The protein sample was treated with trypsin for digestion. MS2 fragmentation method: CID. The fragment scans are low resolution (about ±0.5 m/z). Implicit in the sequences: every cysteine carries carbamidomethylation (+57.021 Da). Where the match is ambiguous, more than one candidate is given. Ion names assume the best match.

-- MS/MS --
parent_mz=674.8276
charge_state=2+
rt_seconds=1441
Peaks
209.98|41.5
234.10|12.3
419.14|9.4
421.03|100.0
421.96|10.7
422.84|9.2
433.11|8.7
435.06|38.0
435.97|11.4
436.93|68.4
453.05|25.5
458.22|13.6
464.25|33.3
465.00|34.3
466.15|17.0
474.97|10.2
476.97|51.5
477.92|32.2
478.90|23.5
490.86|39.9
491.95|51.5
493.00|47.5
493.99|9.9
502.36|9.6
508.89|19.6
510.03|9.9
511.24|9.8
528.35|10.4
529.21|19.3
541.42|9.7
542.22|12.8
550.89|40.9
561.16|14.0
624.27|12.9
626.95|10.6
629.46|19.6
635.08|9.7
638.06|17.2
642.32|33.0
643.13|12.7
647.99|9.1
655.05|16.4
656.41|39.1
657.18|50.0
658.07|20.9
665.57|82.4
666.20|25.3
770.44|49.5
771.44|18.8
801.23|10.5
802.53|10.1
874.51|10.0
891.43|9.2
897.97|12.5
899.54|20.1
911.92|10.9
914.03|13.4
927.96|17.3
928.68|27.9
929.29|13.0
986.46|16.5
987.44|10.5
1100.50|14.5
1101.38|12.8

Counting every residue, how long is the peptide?
A total of 13 residues.

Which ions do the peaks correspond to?
234.10 -> y2 +SK, 458.22 -> y4 +SH, 529.21 -> y5 +A, 642.32 -> y6 +L, 770.44 -> y8 +GA, 899.54 -> y9 +E, 986.46 -> y10 +S, 1100.50 -> y11 +N, 550.89 -> y11(2+), 891.43 -> b9, 433.11 -> b4-NH3, 561.16 -> b5-H2O, 802.53 -> b8-H2O, 624.27 -> y12(2+) or y6-H2O, 665.57 -> prec-H2O(2+), 643.13 -> y6 iso1, 771.44 -> y8 iso1, 987.44 -> y10 iso1, 1101.38 -> y11 iso1

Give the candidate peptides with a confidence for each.
TFNSEGALASHSK, probability 0.99

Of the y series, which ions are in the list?
y2, y4, y5, y6, y8, y9, y10 and y11.

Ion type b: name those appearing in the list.
b9.